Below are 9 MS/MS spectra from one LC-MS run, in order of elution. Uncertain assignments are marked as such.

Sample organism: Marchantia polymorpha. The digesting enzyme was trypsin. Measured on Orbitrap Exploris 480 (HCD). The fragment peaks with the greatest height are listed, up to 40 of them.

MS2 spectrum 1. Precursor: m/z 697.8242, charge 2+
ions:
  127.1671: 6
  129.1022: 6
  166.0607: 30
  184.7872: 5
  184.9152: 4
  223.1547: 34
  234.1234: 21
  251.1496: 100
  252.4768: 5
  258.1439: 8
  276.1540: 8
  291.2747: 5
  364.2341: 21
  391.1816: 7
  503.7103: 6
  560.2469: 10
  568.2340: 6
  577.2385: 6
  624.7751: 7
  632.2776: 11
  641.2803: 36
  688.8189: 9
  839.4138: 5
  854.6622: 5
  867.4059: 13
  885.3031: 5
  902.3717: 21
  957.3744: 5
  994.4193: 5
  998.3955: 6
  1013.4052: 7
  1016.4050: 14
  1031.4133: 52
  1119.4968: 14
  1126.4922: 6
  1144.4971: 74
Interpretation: LHIEGASHHDEK + a sodium ion in place of a proton (+21.982 Da) (site open)
Reliability: 90%
Species: Marchantia polymorpha
Peak assignments: 129.1022 y1-18, 223.1547 a2, 251.1496 b2, 258.1439 y2-18, 276.1540 y2, 364.2341 b3, 391.1816 y3, 560.2469 b10^2, 624.7751 b11^2, 632.2776 y11-18^2, 641.2803 y11^2, 688.8189 prec-18^2, 839.4138 a8, 867.4059 b8, 1013.4052 y9-18, 1031.4133 y9, 1119.4968 b10, 1126.4922 y10-18, 1144.4971 y10

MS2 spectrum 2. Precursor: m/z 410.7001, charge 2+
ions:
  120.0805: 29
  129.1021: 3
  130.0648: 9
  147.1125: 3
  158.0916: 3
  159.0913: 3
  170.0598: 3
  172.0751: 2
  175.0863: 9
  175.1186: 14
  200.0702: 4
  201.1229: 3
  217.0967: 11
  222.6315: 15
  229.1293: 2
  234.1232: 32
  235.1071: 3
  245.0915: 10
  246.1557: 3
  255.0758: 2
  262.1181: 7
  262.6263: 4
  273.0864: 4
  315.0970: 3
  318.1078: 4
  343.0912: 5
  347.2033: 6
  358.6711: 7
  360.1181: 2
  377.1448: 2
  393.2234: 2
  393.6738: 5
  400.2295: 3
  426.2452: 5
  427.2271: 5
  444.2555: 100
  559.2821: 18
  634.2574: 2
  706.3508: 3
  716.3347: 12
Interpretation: NFDPTAR
Reliability: 99%
Mass error: -2.3 ppm | Species: Marchantia polymorpha
Peak assignments: 120.0805 imm(F), 158.0916 y1-17, 175.1186 y1, 222.6315 y4^2, 229.1293 y2-17, 234.1232 a2, 245.0915 b2-17, 246.1557 y2, 262.1181 b2, 347.2033 y3, 360.1181 b3-17, 377.1448 b3, 426.2452 y4-18, 427.2271 y4-17, 444.2555 y4, 559.2821 y5, 706.3508 y6

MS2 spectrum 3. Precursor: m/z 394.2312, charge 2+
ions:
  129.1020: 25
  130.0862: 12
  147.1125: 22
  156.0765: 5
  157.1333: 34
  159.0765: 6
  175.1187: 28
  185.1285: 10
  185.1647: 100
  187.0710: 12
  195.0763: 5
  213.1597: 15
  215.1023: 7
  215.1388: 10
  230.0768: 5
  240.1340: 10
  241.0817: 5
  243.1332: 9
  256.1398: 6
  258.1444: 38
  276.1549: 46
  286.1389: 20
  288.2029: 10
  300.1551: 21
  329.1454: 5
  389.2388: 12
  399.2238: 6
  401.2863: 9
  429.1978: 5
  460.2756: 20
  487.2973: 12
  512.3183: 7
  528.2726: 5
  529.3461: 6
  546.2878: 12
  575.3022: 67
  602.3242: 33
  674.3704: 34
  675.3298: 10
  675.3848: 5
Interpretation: LVDAIEK
Reliability: 98%
Mass error: -1.1 ppm | Species: Marchantia polymorpha
Peak assignments: 129.1020 y1-18, 130.0862 y1-17, 147.1125 y1, 157.1333 internal AI-28, 159.0765 internal DA-28, 185.1285 internal AI, 185.1647 a2, 187.0710 internal DA, 213.1597 b2, 215.1023 internal VD, 215.1388 internal IE-28, 243.1332 internal IE, 258.1444 y2-18, 276.1549 y2, 286.1389 internal VDA, 300.1551 internal DAI, 389.2388 y3, 399.2238 b4, 429.1978 internal DAIE, 460.2756 y4, 575.3022 y5, 674.3704 y6

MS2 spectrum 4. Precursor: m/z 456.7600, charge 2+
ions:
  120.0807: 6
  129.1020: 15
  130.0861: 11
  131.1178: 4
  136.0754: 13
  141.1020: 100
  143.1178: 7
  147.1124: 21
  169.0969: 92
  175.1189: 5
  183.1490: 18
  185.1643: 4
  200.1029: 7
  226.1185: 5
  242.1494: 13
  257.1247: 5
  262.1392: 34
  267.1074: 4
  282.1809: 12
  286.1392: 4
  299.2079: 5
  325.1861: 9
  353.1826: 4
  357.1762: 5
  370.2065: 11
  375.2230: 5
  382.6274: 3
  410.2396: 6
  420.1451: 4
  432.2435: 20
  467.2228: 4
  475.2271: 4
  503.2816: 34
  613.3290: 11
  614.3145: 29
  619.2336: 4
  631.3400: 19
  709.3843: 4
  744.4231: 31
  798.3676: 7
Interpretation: (+26.02)-AALQAGIDK
Reliability: 85%
Mass error: -2.4 ppm | Species: Marchantia polymorpha
Peak assignments: 129.1020 y1-18, 130.0861 y1-17, 141.1020 a2, 147.1124 y1, 169.0969 b2, 200.1029 internal QA, 242.1494 internal LQ, 257.1247 internal QAG, 262.1392 y2, 282.1809 b3, 286.1392 internal GID, 357.1762 internal AGID, 370.2065 internal LQAG, 375.2230 y3, 410.2396 b4, 432.2435 y4, 503.2816 y5, 613.3290 y6-18, 614.3145 y6-17, 631.3400 y6, 744.4231 y7

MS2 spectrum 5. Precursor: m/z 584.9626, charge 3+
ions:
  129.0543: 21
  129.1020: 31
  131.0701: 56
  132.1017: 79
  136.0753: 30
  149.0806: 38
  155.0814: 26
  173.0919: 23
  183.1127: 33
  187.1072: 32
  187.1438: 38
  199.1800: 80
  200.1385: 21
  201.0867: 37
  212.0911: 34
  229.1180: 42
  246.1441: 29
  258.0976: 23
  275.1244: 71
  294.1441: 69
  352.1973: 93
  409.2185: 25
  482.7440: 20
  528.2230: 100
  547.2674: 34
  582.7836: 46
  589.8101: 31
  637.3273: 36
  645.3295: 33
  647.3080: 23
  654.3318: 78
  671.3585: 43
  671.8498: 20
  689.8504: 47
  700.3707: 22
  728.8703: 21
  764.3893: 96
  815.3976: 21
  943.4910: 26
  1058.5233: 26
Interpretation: TLHGLDKPGTSAEAENL
Reliability: 99%
Mass error: -1.7 ppm
Peak assignments: 132.1017 y1, 187.1438 a2, 229.1180 y2-17, 246.1441 y2, 352.1973 b3, 409.2185 b4, 589.8101 b12^2, 637.3273 b6, 645.3295 b13-18^2, 654.3318 b13^2, 689.8504 b14^2

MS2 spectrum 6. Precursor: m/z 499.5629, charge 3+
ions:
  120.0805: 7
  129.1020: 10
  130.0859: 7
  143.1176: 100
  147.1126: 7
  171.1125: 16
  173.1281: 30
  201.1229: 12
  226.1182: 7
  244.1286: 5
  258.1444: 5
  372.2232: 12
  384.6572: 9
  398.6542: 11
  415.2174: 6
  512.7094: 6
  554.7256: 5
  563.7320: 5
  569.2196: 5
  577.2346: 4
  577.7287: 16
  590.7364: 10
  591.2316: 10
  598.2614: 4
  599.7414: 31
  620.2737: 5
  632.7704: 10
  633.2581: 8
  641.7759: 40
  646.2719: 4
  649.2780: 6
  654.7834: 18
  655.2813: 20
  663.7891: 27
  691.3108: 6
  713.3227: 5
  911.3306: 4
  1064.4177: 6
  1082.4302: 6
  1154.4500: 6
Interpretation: AVSIEEEVETPQK, carrying a calcium ion in place of two protons (+37.947 Da) at an undetermined site
Reliability: 90%
Species: Marchantia polymorpha
Peak assignments: 129.1020 y1-18, 130.0859 y1-17, 143.1176 a2, 147.1126 y1, 171.1125 b2, 173.1281 internal SI-28, 201.1229 internal SI, 226.1182 internal PQ, 258.1444 b3, 372.2232 y3, 554.7256 y9-18^2, 563.7320 y9^2, 620.2737 y10^2, 654.7834 y11-18^2, 655.2813 y11-17^2, 663.7891 y11^2, 713.3227 y12^2

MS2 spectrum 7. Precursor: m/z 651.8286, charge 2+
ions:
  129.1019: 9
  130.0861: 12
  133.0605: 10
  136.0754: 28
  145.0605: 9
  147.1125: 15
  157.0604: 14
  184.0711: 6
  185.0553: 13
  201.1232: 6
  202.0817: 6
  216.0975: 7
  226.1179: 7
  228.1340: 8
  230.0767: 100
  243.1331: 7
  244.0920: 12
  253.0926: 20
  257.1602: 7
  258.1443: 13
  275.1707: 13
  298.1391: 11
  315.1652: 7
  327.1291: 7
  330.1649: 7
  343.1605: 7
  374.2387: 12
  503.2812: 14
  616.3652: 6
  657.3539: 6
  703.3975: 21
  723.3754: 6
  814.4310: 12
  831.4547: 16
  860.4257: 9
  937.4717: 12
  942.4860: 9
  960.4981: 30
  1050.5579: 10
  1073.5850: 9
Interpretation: N(+0.98)NIEQSIEVQK
Reliability: 55%
Competing matches: NN(+0.98)IEQSIEVQK - 40%
The doubt is over which residue is modified.
Peak assignments, taking the likeliest candidate: 129.1019 y1-18, 130.0861 y1-17, 147.1125 y1, 201.1232 internal SI, 202.0817 a2, 216.0975 internal QS, 228.1340 internal NI, 230.0767 b2, 243.1331 internal IE, 257.1602 y2-18, 258.1443 y2-17, 275.1707 y2, 315.1652 a3, 330.1649 internal SIE, 343.1605 b3, 374.2387 y3, 503.2812 y4, 616.3652 y5, 703.3975 y6, 814.4310 y7-17, 831.4547 y7, 942.4860 y8-18, 960.4981 y8, 1073.5850 y9

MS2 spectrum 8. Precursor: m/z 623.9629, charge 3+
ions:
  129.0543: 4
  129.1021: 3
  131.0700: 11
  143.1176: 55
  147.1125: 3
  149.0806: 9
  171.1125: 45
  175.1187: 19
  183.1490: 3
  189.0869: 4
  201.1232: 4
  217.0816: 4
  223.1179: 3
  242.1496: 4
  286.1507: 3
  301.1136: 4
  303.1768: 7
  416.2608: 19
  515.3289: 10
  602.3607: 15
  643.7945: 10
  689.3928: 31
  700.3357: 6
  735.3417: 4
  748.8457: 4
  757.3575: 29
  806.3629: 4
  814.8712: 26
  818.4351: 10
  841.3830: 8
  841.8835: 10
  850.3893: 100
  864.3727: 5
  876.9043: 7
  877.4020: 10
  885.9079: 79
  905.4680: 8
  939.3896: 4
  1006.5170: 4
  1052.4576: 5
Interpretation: VAADNIEETSESSVLQR plus a sodium ion in place of a proton (+21.982 Da), site not determined
Reliability: 90%
Species: Marchantia polymorpha
Peak assignments: 143.1176 a2, 171.1125 b2, 175.1187 y1, 189.0869 internal TS, 217.0816 internal SE, 242.1496 b3, 286.1507 y2-17, 301.1136 internal ADN, 303.1768 y2, 416.2608 y3, 515.3289 y4, 602.3607 y5, 643.7945 y11^2, 689.3928 y6, 700.3357 y12^2, 748.8457 y13-17^2, 757.3575 y13^2, 806.3629 y14-17^2, 814.8712 y14^2, 818.4351 y7, 841.3830 y15-18^2, 841.8835 y15-17^2, 850.3893 y15^2, 864.3727 b8, 876.9043 y16-18^2, 877.4020 y16-17^2, 885.9079 y16^2, 905.4680 y8, 1006.5170 y9, 1052.4576 b10

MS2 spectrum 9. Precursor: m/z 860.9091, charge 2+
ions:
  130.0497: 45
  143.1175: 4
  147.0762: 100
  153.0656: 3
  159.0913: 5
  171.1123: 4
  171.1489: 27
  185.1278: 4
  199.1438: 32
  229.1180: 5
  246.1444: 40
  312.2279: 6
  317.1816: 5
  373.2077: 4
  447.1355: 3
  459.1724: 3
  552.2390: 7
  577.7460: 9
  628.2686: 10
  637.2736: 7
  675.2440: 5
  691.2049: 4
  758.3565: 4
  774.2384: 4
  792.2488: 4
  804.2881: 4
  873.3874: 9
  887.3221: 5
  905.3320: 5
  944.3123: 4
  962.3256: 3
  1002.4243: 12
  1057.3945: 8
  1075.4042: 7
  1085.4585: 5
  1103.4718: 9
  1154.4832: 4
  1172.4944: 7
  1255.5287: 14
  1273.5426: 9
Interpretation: VVIDDDTDETSTLAVQ
Reliability: 99%
Mass error: -0.8 ppm | Species: Marchantia polymorpha
Peak assignments: 130.0497 y1-17, 143.1175 internal AV-28, 147.0762 y1, 171.1123 internal AV, 171.1489 a2, 185.1278 internal LA, 199.1438 b2, 229.1180 y2-17, 246.1444 y2, 312.2279 b3, 317.1816 y3, 373.2077 internal STLA, 447.1355 internal DDDT, 459.1724 internal IDDD, 758.3565 b7, 873.3874 b8, 1002.4243 b9, 1085.4585 b10-18, 1103.4718 b10, 1172.4944 b11-18, 1273.5426 b12-18